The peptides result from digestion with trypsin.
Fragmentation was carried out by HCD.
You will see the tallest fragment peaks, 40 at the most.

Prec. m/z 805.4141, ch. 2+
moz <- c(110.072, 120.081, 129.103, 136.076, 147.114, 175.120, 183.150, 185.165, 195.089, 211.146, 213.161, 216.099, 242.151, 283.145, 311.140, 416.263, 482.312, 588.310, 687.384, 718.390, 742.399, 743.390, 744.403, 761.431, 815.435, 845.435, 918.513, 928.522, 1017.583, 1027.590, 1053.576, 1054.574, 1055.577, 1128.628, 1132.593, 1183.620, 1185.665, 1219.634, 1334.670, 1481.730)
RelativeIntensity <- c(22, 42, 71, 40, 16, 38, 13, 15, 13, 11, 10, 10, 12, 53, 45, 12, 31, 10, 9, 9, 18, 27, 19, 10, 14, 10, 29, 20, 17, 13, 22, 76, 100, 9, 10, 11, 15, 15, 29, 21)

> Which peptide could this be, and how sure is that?
* KFDSDVSLEVIAMR (confidence 0.99)

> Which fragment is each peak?
120.081 imm. F
175.120 y1
718.390 y6
918.513 y8
1017.583 y9
1132.593 y10
1219.634 y11
1334.670 y12
1481.730 y13

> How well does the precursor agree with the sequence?
The error is -2.8 ppm, given a calculated m/z of 805.4163.

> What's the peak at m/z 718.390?
m/z 718.390 = y6; the last 6 residues (EVIAMR), charge 1+.